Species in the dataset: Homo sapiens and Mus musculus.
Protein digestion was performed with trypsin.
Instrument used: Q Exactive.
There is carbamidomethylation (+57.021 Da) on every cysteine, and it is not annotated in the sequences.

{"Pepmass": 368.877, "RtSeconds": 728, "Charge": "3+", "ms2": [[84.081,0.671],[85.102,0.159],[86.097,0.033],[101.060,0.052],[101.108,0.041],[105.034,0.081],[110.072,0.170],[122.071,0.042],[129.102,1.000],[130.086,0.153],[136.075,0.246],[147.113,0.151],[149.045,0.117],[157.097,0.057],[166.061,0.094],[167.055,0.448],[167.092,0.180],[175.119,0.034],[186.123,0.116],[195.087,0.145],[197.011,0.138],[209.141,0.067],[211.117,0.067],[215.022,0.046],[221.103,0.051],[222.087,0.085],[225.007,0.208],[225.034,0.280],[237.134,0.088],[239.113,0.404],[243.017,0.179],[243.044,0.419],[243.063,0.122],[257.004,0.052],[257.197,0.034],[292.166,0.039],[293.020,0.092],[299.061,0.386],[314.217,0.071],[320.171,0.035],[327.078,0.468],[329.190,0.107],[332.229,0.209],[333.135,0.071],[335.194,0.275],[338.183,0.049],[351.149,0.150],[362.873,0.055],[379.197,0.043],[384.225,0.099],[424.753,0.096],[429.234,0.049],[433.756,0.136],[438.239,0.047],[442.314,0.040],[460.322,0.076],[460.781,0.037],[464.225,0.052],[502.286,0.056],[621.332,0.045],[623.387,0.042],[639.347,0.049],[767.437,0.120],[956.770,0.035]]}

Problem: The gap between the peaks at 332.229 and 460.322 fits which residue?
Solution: The interval measures 128.093 and matches lysine (K), residue mass 128.095.

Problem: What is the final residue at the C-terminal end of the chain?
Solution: It is lysine (K).

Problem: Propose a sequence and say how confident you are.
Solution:
- THVGSYKGKK [99%]

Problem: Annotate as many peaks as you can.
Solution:
y1: 147.113
y3: 332.229
y4: 460.322
y5: 623.387
y7: 767.437
y7++: 384.225
y8++: 433.756
y9++: 502.286
y9+++: 335.194
b2: 239.113
b3: 338.183
y1-H2O: 129.102
y1-NH3: 130.086
y2-H2O: 257.197
y3-H2O: 314.217
y4-H2O: 442.314
y8-H2O++: 424.753
b2-H2O: 221.103
b3-H2O: 320.171
b5-H2O: 464.225
a2: 211.117
p-H2O+++: 362.873
internal SYK: 379.197
imm K-NH3: 84.081
imm K: 101.108
imm H: 110.072
imm Y: 136.075